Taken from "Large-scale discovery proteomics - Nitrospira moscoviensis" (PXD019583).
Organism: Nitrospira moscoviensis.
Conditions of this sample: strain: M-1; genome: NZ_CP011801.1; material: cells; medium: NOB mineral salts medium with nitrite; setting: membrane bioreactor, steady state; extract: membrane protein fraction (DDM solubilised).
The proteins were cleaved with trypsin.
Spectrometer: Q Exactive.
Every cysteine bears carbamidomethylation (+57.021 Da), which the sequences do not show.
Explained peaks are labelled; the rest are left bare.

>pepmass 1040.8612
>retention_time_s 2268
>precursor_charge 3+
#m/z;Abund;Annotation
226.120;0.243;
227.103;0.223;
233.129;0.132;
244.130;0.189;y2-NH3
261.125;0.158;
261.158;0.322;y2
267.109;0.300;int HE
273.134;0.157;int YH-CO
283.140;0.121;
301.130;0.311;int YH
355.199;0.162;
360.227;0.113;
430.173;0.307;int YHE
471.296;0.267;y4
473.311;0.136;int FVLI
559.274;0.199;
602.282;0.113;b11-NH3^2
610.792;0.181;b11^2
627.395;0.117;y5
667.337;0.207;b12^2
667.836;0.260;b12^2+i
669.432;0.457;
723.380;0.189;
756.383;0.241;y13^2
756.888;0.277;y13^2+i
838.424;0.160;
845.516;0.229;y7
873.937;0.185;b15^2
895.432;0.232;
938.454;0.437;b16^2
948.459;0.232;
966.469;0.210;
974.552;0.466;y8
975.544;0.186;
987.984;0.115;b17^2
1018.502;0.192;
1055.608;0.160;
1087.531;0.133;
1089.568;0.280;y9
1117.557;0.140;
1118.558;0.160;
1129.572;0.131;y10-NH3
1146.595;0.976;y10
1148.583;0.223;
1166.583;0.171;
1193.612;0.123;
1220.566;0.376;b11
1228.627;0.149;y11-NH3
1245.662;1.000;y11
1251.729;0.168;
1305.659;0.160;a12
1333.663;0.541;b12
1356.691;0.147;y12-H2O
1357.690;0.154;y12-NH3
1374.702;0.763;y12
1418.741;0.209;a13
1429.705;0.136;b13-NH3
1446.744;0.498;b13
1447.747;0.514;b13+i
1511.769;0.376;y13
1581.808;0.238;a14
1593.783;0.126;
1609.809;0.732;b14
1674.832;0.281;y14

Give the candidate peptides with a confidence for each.
* NGTGPDFREFVLIYHEVGDEAFRPLNK (prob. 0.99)

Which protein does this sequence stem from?
Plastocyanin-like domain-containing protein (NITMOv2_3660, A0A0K2GHG0), residues 329 to 355.